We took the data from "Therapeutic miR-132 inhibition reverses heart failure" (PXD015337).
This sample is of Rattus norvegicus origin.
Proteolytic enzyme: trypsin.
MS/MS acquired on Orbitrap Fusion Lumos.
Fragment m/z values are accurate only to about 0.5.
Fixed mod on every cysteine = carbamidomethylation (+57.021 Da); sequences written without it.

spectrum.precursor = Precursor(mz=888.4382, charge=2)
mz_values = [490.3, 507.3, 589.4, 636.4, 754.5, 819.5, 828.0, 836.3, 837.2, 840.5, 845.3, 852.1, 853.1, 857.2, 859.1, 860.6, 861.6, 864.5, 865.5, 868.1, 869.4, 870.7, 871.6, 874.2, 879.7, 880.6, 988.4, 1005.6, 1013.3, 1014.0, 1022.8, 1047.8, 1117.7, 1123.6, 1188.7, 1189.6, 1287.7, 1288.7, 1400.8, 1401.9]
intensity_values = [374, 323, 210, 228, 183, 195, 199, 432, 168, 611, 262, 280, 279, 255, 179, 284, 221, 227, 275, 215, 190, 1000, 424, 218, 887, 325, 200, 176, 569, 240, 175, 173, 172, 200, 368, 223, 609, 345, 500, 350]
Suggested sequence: QGLQSQEQQLEFQGR - 60%; else anything else - 40%
Observed mass: 1774.862 Da
Fragment assignments: y4 (507.3), y5 (636.4), y8 (1005.6), y8-NH3 (988.4), b10-NH3 (1123.6), p-H2O++ (879.7)